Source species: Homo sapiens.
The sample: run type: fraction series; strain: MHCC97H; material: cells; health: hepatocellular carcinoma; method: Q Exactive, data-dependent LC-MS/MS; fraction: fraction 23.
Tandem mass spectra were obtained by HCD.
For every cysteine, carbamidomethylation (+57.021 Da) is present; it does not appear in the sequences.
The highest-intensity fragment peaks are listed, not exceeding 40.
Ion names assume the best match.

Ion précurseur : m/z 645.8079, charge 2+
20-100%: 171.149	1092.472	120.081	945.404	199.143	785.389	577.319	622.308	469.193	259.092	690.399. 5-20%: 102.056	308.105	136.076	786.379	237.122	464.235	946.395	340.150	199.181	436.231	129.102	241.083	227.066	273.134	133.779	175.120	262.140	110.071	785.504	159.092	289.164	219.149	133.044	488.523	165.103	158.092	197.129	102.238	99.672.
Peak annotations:
- y1 +R, 175.12
- y2 +N, 289.16
- y3 +F, 436.23
- y4 +W, 622.31
- y5 +Y, 785.39
- y6 +C, 945.40
- y7 +F, 1092.47
- b2 +VV, 199.14
- y1-NH3, 158.09
- a2, 171.15
- int. FC, 308.11
- immonium F, 120.08
- immonium C(cam), 133.04
- immonium Y, 136.08
- immonium W, 159.09
Rank 1: VVFCYWFNR (confidence 99%)
PTMs: only the fixed ones
Bonds covered: 7 of 8
From protein: Gem-associated protein 5 (GEMIN5, Q8TEQ6)
Protein's organism: Homo sapiens
Residues the ladder does not order: none